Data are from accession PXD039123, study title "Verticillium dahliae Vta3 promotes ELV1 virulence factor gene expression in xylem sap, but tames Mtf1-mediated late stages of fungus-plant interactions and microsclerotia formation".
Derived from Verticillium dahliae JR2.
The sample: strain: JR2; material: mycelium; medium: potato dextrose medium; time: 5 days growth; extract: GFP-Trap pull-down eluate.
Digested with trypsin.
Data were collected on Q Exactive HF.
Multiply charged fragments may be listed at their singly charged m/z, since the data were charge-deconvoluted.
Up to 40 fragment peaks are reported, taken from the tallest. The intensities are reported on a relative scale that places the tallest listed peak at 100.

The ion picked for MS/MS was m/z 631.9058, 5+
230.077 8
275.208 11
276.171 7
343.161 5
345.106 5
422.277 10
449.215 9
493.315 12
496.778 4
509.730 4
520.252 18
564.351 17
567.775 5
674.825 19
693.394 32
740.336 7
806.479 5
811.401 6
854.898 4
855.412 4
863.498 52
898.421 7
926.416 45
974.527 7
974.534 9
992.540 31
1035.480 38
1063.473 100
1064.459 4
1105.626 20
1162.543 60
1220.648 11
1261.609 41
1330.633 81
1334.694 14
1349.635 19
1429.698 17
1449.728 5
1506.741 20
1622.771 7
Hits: {"RYEAYGWHVVSVSDGDNDLEGIEAAFKK": "near certain, 99%"}
Theoretical neutral mass: 3154.4996 Da; Mass error: -2.2 ppm; Share of listed intensity explained: 93%; Bond coverage: 22 of 27; Protein: Transketolase (BJF96_g2608, A0A2J8FS45); Position in protein: 207-234; Protein's organism: Verticillium dahliae; Observed mass: 3154.493 Da; Order not shown by the fragments: R1-E3, Y5-G6, S13-D14
Peak labels: [(230.077, "internal-DN"), (275.208, "y2"), (276.171, "internal-FK"), (343.161, "internal-NDL"), (345.106, "internal-DND"), (422.277, "y3"), (449.215, "b3"), (493.315, "y4"), (496.778, "y9^2+"), (520.252, "b4"), (564.351, "y5"), (674.825, "b11^2+"), (693.394, "y6"), (740.336, "b6"), (806.479, "y7"), (854.898, "y16^2+"), (863.498, "y8"), (898.421, "a7"), (926.416, "b7"), (974.534, "y9-18"), (992.540, "y9"), (1035.480, "a8"), (1063.473, "b8"), (1105.626, "y10"), (1162.543, "b9"), (1220.648, "y11"), (1261.609, "b10"), (1330.633, "b11-18"), (1334.694, "y12"), (1429.698, "b12-18"), (1449.728, "y13"), (1506.741, "y14")]